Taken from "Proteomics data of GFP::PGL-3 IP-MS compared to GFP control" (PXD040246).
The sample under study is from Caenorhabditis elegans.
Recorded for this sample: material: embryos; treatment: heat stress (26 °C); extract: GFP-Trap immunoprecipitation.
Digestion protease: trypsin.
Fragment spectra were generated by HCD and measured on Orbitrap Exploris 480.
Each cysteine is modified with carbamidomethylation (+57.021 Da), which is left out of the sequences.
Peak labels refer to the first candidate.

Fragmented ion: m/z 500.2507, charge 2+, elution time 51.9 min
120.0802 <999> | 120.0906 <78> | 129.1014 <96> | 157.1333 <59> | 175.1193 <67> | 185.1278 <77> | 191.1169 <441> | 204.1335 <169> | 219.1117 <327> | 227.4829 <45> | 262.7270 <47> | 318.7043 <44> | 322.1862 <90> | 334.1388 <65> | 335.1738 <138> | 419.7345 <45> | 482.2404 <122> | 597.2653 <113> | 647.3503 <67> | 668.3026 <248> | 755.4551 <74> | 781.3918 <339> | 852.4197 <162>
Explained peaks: y2 +GK at 204.13; y3 +M at 335.17; y4 +F at 482.24; y5 +D at 597.27; y6 +A at 668.30; y7 +L at 781.39; y8 +A at 852.42; b2 +FA at 219.11; y1-H2O at 129.10; a2 at 191.12; int. AL-CO at 157.13; int. AL at 185.13; int. ADF at 334.14; F immonium at 120.08
Best hit: FALADFMGK (0.99)
Formula: C47H70N10O12S | Calculated monoisotopic mass: 998.4895 Da | Matched intensity: 86% | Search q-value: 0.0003 | Species: Caenorhabditis elegans | Observed mass: 998.487 Da